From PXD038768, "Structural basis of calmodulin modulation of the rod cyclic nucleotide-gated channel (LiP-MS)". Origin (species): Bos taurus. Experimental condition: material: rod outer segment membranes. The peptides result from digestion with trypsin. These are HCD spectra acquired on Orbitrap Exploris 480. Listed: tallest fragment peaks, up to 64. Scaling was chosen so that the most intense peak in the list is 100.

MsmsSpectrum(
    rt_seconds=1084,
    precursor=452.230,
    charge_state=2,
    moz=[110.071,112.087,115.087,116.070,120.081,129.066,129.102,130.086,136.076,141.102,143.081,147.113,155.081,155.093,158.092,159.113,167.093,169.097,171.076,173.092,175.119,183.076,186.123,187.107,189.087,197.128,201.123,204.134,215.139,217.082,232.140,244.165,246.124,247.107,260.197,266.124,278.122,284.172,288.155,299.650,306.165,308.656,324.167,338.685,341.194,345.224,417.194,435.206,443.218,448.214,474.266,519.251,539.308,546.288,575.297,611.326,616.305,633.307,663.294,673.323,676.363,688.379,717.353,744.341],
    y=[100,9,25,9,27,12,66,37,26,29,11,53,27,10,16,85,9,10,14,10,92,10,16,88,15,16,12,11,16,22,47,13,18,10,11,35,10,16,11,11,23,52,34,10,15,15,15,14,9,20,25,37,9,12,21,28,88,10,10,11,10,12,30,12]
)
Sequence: SVTPATDGR, probability 98%
Chemical formula: C36H62N12O15
Intensity explained: 38%
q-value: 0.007
Organism: Bos taurus
Observed mass: 902.445 Da
Peak annotations: {"y1": 175.119, "y2": 232.140, "y4": 448.214, "y5": 519.251, "y6": 616.305, "y6^2": 308.656, "y7": 717.353, "b2": 187.107, "b3": 288.155, "y1-NH3": 158.092, "y6-H2O^2": 299.650, "b2-H2O": 169.097, "a2": 159.113, "immonium R-NH3": 112.087}